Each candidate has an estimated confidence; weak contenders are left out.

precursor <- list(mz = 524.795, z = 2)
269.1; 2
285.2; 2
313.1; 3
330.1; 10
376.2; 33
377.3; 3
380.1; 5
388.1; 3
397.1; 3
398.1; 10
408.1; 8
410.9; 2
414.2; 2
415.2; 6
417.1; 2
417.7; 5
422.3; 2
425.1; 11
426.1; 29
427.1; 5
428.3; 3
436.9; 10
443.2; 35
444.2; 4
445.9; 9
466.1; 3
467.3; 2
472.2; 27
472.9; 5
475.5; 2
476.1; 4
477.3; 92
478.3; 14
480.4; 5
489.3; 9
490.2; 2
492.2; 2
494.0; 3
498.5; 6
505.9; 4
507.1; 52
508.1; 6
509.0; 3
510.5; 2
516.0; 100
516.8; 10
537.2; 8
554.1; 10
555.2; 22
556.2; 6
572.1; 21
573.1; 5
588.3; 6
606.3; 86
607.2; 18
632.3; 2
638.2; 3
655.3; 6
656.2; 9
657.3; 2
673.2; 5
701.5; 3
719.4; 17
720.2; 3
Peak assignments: {"b4-NH3+": 313.1, "b4+": 330.1, "y1+": 376.2, "y1+ isotope": 377.3, "b5-H2O+": 425.1, "b5-NH3+": 426.1, "b5-NH3+ isotope": 427.1, "b5+": 443.2, "b5+ isotope": 444.2, "y6++": 445.9, "y2+": 477.3, "y2+ isotope": 478.3, "y7++": 489.3, "precursor-H2O++": 516.0, "b6-H2O+": 554.1, "b6-NH3+": 555.2, "b6-NH3+ isotope": 556.2, "b6+": 572.1, "b6+ isotope": 573.1, "y3-H2O+": 588.3, "y3+": 606.3, "y3+ isotope": 607.2, "b7-H2O+": 655.3, "b7-NH3+": 656.2, "b7-NH3+ isotope": 657.3, "b7+": 673.2, "y4-H2O+": 701.5, "y4+": 719.4}
Sequence: ASGNLETK(+229.16), 99%
Formula: C41[13C]4H78N11[15N]O16
Calculated mass: 1047.5763 Da
Bonds covered: 6 of 7
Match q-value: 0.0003
From protein: Non-selective voltage-gated ion channel VDAC3 (VDAC3, Q9Y277)
Protein positions: 54-61
Organism: Homo sapiens
Measured neutral mass: 1047.575 Da

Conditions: Sample organism: Homo sapiens. Experimental condition: strain: SH-SY5Y; material: cell lysate; extract: streptavidin enrichment of probe-labelled proteins. The enzyme used for digestion was trypsin. The peptide ions were fragmented by CID; the mass spectrometer was Orbitrap Fusion Lumos. The fragment scans are low resolution (about ±0.5 m/z).